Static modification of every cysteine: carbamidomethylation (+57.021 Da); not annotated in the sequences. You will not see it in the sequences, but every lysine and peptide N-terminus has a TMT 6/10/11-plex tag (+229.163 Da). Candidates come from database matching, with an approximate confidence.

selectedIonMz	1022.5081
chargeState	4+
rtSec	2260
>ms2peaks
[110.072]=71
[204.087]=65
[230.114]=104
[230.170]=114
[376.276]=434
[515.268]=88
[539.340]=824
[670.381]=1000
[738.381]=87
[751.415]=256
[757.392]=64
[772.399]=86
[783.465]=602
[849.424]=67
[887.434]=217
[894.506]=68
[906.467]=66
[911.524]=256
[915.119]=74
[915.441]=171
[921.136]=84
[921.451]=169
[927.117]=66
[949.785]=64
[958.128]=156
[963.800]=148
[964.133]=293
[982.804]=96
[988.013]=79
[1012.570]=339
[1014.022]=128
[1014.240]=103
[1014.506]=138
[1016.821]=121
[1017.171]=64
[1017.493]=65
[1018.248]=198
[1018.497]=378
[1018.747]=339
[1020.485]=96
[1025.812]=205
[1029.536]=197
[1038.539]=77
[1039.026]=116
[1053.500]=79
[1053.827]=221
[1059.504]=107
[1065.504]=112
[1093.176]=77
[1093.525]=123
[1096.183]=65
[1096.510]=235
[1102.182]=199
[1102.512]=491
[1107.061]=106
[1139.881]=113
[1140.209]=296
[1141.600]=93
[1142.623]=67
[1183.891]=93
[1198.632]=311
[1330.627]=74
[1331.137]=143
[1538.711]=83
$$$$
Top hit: VRPACTDKDYFYTHTACDTQGETQLMYK
Estimated confidence: confident
Mods: only the fixed ones
Formula: C170[13C]12H279N42[15N]3O55S3
Precursor error: +3.4 ppm
Matched intensity: 74%
Backbone bonds with an ion: 16 of 27
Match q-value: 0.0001
Source protein: Endosome/lysosome-associated apoptosis and autophagy regulator 1 (Elapor1, B2RYC5)
Location: 64-91
Organism: Rattus norvegicus
Residues the ladder does not order: V1-D7, K8-D9, Y10-F11, A16-D18, T19-Q20
Labelled peaks: 376.28 is y1, 539.34 is y2, 670.38 is y3, 783.47 is y4, 911.52 is y5, 1012.57 is y6, 1141.60 is y7, 1198.63 is y8, 887.43 is y13²⁺, 1029.54 is b7, 515.27 is b7²⁺, 751.42 is b9²⁺, 906.47 is b11²⁺, 988.01 is b12²⁺, 1038.54 is b13²⁺, 1107.06 is b14²⁺, 738.38 is b14³⁺, 1330.63 is b18²⁺, 963.80 is b20³⁺, 982.80 is b21³⁺, 1025.81 is b22³⁺, 1059.50 is b23³⁺, 1102.18 is b24³⁺, 1139.88 is b25³⁺, 894.51 is y5-NH3, 1018.25 is parent-NH3⁴⁺, 230.11 is TQ internal, 110.07 is imm(H), 230.17 is intact tag, 964.13 is b20³⁺ isotope, 1018.50 is parent-NH3⁴⁺ isotope, 1018.75 is parent-NH3⁴⁺ 2nd isotope, 1102.51 is b24³⁺ isotope, 1140.21 is b25³⁺ isotope, 1331.14 is b18²⁺ isotope

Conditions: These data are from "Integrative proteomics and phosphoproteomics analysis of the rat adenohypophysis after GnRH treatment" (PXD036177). The specimen is from Rattus norvegicus. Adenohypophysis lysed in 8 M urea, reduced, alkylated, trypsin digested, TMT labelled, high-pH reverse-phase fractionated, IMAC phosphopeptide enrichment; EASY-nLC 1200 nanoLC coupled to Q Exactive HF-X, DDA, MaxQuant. Conditions of this sample: material: adenohypophysis; multiplexed conditions: negative control and GnRH (gonadorelin) treated. Protease: trypsin. Fragmentation was done with HCD.